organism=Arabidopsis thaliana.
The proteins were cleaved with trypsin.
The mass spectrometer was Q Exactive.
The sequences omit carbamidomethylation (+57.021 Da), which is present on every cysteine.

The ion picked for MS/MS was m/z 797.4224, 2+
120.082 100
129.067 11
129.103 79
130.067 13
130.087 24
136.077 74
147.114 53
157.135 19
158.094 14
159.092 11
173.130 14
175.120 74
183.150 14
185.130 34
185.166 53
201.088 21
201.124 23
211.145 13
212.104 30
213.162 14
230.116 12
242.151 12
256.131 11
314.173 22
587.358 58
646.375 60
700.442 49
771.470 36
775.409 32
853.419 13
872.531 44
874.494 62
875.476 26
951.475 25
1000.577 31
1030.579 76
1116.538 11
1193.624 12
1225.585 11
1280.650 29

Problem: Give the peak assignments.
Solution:
120.082,imm. F
136.077,imm. Y
157.135,a2
158.094,y1-NH3
175.120,y1
185.130,b2
201.088,int AE
212.104,int PN
314.173,b3
646.375,y5
775.409,y6
874.494,y7
1030.579,y9
1193.624,y10
1280.650,y11

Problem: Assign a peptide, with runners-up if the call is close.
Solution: LAESYGVVEPNFLR
Confidence in the match: very strong, 99%